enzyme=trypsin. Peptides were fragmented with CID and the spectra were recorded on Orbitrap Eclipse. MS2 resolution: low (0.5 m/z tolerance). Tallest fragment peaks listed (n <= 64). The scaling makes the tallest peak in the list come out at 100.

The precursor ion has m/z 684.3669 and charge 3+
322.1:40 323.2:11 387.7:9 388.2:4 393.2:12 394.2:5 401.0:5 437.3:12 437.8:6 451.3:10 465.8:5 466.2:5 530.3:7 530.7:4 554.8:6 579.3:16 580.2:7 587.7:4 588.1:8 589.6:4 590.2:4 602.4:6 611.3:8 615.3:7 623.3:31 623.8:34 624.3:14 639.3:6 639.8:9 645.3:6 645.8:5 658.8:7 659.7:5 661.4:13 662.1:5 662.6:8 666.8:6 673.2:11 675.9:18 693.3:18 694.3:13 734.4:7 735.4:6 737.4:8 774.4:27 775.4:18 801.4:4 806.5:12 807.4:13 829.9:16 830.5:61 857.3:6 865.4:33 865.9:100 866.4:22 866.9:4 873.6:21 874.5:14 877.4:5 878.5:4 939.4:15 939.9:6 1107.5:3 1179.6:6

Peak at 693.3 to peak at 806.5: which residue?
The spacing of 113.2 matches leucine or isoleucine (L/I), whose residue mass is 113.1.

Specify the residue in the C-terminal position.
That is arginine (R).

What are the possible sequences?
[TMTpro]-DQLIVGEDALNWAFR
Estimated confidence: 99%
Competing matches: none found

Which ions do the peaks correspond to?
322.1: y2 +FR
393.2: y3 +A
579.3: y4 +W
693.3: y5 +N
806.5: y6 +L
877.4: y7 +A
639.3: y11 2+
661.4: b3 +[TMTpro]-DQL
774.4: b4 +I
387.7: b4 2+
873.6: b5 +V
437.3: b5 2+
588.1: b8 2+ +GED
623.8: b9 2+ +A
829.9: b12 2+ +LNW
865.9: b13 2+ +A
939.4: b14 2+ +F
807.4: y14-H2O 2+
580.2: y4 iso1
874.5: b5 iso1

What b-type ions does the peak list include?
b3, b4, b5, b8, b9, b12, b13 and b14.

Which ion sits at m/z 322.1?
m/z 322.1 is due to y2, that is, the last 2 residues (FR), charge 1+.

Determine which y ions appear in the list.
y2, y3, y4, y5, y6, y7 and y11.